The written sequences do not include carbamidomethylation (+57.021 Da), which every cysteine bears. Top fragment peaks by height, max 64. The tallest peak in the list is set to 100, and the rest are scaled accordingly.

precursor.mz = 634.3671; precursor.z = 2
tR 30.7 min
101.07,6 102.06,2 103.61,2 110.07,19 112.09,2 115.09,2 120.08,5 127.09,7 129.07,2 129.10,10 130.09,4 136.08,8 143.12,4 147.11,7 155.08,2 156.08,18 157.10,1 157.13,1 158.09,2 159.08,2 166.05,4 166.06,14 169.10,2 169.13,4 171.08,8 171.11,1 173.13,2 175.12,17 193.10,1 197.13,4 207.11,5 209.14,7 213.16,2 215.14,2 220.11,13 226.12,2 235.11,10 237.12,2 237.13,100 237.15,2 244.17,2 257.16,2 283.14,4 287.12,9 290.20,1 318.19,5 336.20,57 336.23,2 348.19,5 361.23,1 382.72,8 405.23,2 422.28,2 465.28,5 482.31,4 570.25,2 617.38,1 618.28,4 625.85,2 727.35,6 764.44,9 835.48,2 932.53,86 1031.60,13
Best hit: VHVPAPGGAPPIR
Estimated confidence: 99%
PTMs: none | Chemical formula: C58H94N18O14 | Calculated monoisotopic mass: 1266.7197 Da | Precursor mass error: -0.0 ppm | Intensity explained: 68% | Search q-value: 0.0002 | Protein match: Basement membrane-specific heparan sulfate proteoglycan core protein (HSPG2, P98160) | Position in protein: 2818-2830 | Measured neutral mass: 1266.720 Da | Peptide ends: one end was not made by the enzyme
Assignments:
b2: 237.13
y10: 932.53
b3: 336.20
imm H: 110.07
y1: 175.12
y11: 1031.60
y8: 764.44
y8^2: 382.72
a2: 209.14
int. PG-CO: 127.09
int. GA-CO: 101.07
b3-H2O: 318.19
y4-NH3: 465.28
int. VP-CO: 169.13
int. APGG: 283.14
y4: 482.31
int. VP: 197.13
int. PG: 155.08
y9: 835.48
int. PA: 169.10
y1-NH3: 158.09
imm R-NH3: 112.09
parent-NH3^2: 625.85
int. GA: 129.07
int. APG: 226.12

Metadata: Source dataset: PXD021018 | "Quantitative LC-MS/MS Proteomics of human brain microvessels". Origin (species): Homo sapiens. Experimental condition: material: brain microvessels; extract: tryptic peptides (FASP). Protease: trypsin. Instrument: Q Exactive HF; fragmentation: HCD.